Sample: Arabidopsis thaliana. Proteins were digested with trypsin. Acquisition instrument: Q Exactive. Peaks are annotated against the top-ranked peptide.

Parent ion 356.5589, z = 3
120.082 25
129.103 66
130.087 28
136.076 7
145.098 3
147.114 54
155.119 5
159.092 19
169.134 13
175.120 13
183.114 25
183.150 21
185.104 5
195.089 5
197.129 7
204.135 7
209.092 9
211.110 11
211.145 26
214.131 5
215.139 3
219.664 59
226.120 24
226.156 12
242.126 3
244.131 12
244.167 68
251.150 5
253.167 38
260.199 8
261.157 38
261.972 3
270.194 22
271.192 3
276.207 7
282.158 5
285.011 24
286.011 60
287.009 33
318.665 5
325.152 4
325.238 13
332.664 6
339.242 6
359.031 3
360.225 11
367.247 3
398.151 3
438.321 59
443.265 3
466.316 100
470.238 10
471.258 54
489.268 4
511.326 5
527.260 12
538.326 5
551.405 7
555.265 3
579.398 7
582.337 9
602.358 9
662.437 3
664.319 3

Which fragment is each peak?
466.32 is b4; 129.10 is y1-H2O; 438.32 is a4; 147.11 is y1; 471.26 is y4-H2O; 253.17 is b2-NH3; 261.16 is y2; 130.09 is y1-NH3; 270.19 is b2; 175.12 is b3-H2O 2+; 244.13 is y2-NH3; 360.23 is y3; 602.36 is y5; 579.40 is b5; 551.41 is a5; 538.33 is int(PVLT[+27.9949]V); 489.27 is y4; 367.25 is b3

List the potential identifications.
IRPVLT[+27.9949]VNK
Reliability: 0.90

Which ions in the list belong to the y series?
y1, y2, y3, y4 and y5.

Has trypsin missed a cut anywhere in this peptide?
No missed sites.

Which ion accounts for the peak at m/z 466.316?
m/z 466.316 is identified as b4, representing the first 4 residues (IRPV), charge 1+.

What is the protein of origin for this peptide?
Elongation factor 2 (LOS1, Q9ASR1), residues 151 to 159 (not unique: other genes encoding it, 5).